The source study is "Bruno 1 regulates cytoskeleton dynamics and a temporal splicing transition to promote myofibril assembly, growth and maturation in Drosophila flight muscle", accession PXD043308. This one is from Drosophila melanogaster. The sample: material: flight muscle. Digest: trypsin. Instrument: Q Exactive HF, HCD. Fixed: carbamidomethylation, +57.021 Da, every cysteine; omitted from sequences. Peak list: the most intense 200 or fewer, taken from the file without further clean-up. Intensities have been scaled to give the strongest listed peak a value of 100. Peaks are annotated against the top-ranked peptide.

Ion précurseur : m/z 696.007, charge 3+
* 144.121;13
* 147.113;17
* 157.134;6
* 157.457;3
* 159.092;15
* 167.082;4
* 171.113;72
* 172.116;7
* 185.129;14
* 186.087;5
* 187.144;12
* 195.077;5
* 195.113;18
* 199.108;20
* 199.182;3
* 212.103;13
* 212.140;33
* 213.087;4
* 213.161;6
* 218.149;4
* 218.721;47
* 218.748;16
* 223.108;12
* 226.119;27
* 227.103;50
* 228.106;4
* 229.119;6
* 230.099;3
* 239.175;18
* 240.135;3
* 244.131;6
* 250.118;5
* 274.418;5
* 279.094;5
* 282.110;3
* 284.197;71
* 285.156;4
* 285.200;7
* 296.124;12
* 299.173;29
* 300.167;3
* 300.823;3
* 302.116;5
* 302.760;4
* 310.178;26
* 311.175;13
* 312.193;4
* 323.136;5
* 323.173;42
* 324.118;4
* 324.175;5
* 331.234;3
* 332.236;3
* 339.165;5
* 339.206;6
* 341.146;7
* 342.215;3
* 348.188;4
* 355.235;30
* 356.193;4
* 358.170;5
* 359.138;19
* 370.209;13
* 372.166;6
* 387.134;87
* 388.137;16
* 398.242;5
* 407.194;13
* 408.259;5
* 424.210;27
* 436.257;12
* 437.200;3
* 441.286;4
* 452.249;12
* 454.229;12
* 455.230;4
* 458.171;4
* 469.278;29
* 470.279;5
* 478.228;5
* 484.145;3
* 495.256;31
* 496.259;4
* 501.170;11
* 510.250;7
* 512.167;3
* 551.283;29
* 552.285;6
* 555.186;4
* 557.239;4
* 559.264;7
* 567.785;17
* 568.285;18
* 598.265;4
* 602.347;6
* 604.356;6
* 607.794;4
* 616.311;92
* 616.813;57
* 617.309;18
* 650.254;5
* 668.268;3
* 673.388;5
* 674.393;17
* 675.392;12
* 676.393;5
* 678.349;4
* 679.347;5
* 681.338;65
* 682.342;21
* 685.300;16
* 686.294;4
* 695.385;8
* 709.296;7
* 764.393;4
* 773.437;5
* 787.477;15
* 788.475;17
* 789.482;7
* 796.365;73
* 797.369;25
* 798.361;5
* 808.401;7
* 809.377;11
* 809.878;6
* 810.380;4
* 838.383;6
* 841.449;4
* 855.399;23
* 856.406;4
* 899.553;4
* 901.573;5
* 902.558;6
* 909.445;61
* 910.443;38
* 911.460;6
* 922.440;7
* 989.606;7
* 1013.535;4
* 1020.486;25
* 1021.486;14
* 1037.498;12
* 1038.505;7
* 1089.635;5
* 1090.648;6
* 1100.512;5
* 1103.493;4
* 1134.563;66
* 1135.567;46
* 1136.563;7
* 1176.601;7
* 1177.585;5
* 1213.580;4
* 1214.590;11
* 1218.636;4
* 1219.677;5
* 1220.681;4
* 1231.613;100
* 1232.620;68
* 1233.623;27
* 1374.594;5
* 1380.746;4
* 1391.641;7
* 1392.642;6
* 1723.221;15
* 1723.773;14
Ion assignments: 147.113 y1+ | 310.178 y2+ | 495.256 y4+ | 681.338 y5+ | 796.365 y6+ | 909.445 y7+ | 1037.498 y8+ | 1134.563 y9+ | 567.785 y9++ | 1231.613 y10+ | 616.311 y10++ | 1391.641 y11+ | 809.377 y13++ | 171.113 b2+ | 284.197 b3+ | 355.235 b4+ | 469.278 b5+ | 855.399 b8+ | 407.194 y3-NH3+ | 478.228 y4-NH3+ | 1020.486 y8-NH3+ | 510.250 y8-H2O++ | 559.264 y9-NH3++ | 1214.590 y10-NH3+ | 607.794 y10-NH3++ | 452.249 b5-NH3+ | 678.349 b7-NH3+ | 838.383 b8-NH3+ | 441.286 a5+ | 157.134 int. LA-CO | 185.129 int. LA | 186.087 int. AN | 195.113 int. PP | 199.108 int. PE-CO | 212.103 int. NP | 213.161 int. VL | 226.119 int. PQ | 227.103 int. PE | 229.119 int. ID | 299.173 int. LAN | 302.116 int. DW | 323.136 int. NPE-H2O | 323.173 int. PPQ | 339.206 int. PQI | 341.146 int. NPE | 372.166 int. WAN | 387.134 int. PEC | 398.242 int. VLAN | 436.257 int. PPQI | 454.229 int. PQID | 551.283 int. PPQID | 709.296 int. PECPPQ | 159.092 immonium W | 172.116 b2+ isotope | 228.106 int. PE isotope | 285.200 b3+ isotope | 324.175 int. PPQ isotope | 388.137 int. PEC isotope | 455.230 int. PQID isotope | 470.279 b5+ isotope | 496.259 y4+ isotope | 552.285 int. PPQID isotope | 568.285 y9++ isotope | 616.813 y10++ isotope | 617.309 y10++ 2nd isotope | 682.342 y5+ isotope | 797.369 y6+ isotope | 809.878 y13++ isotope | 810.380 y13++ 2nd isotope | 856.406 b8+ isotope | 910.443 y7+ isotope | 1021.486 y8-NH3+ isotope | 1038.505 y8+ isotope | 1135.567 y9+ isotope | 1136.563 y9+ 2nd isotope | 1232.620 y10+ isotope | 1233.623 y10+ 2nd isotope | 1392.642 y11+ isotope
Assignment: AVLANPECPPQIDWANYK (0.99)
Chemical formula: C94H140N24O28S | Explained intensity: 73% | Bond coverage: 14 of 17 | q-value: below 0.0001 | Residues the ladder does not order: A1-V2, P6-E7, A15-N16